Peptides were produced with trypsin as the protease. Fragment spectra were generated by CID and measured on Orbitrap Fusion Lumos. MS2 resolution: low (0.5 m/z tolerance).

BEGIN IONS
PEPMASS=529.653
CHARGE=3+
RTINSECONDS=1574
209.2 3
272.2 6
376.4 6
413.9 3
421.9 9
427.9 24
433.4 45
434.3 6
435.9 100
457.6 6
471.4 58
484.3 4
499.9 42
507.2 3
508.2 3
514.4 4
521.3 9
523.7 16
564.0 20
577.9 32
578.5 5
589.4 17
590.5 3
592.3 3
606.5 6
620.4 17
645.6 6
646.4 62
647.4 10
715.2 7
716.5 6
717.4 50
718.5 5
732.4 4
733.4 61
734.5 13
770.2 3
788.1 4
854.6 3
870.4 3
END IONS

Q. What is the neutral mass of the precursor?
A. Evaluating 3 × (m/z − 1.00728) gives 1585.937 Da.

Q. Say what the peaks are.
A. y1 = 376.4, y7++ = 427.9, y2 = 433.4, y2 13C = 434.3, b6++ = 435.9, b7++ = 471.4, y8++ = 484.3, b8++ = 499.9, b3 = 507.2, y3-H2O = 514.4, prec-H2O+++ = 523.7, b10++ = 577.9, y4 = 589.4, y4 13C = 590.5, b11++ = 606.5, b4 = 620.4, y5 = 646.4, y5 13C = 647.4, y6 = 717.4, y6 13C = 718.5, b5 = 733.4, b5 13C = 734.5, y7 = 854.6, b6 = 870.4

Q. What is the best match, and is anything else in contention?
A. (tmt)-GYGIIHAGGVGK(tmt) (secure, 99%)

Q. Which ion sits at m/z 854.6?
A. That's y7 at m/z 854.6, in other words the last 7 residues (HAGGVGK), charge 1+.

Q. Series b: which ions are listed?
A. b3, b4, b5, b6, b7, b8, b10 and b11.